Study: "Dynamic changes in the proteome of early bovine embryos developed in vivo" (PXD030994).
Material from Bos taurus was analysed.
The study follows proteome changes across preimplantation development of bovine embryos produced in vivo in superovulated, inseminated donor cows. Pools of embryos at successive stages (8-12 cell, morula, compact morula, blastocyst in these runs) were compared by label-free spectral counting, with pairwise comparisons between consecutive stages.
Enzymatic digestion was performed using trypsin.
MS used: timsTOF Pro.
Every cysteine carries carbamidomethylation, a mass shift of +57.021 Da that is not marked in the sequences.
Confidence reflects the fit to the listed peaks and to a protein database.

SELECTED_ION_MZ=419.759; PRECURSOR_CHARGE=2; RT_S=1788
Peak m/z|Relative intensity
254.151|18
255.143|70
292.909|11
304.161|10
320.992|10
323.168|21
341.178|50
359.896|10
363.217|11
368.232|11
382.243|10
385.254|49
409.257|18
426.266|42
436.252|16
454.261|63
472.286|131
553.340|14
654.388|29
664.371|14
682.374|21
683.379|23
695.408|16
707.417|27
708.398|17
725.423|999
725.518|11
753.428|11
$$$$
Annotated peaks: 341.178: internal KDP, 363.217: y6^2, 368.232: y3-NH3, 385.254: y3, 426.266: a4, 436.252: b4-H2O, 454.261: b4, 707.417: b6, 708.398: y6-NH3, 725.423: y6
Interpretation: IKDPRPL 35%